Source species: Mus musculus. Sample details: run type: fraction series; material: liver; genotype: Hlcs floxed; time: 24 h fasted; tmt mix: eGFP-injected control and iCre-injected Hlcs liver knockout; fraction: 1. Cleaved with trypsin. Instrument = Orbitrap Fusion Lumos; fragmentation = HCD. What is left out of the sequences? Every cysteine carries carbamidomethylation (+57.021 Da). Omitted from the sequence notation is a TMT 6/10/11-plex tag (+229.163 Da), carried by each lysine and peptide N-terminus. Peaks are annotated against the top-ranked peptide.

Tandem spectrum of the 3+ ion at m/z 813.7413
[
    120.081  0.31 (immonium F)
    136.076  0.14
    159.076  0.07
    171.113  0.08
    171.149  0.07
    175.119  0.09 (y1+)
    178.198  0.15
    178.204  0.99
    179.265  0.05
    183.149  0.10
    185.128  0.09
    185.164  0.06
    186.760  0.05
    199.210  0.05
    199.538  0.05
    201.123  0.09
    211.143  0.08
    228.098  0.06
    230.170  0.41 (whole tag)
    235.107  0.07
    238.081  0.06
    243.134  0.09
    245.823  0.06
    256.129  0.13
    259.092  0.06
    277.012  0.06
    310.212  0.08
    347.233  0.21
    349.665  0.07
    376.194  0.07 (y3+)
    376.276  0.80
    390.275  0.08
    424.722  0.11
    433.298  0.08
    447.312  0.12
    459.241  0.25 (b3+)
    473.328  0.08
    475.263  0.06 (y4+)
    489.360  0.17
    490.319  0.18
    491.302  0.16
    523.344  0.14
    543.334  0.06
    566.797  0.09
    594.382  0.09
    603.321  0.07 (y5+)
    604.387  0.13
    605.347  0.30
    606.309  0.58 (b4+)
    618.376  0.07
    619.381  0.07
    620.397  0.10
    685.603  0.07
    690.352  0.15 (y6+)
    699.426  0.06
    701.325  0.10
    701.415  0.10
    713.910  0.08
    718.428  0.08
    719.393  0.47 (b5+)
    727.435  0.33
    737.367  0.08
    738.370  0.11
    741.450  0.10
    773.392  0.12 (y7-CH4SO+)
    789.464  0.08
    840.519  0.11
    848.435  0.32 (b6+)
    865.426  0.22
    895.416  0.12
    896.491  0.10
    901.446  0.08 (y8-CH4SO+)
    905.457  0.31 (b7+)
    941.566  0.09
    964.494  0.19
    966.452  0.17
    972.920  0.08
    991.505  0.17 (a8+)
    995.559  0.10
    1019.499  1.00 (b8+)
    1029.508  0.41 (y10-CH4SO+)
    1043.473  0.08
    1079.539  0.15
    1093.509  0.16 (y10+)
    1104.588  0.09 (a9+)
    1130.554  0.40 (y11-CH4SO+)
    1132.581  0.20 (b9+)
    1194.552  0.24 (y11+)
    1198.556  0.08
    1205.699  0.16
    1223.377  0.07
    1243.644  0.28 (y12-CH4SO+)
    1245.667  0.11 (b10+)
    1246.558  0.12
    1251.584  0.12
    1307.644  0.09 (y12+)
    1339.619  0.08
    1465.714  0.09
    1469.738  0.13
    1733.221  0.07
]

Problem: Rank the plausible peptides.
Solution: GGDFLEGNIITGAQM[Oxidation]SQVNSR - confident, 99%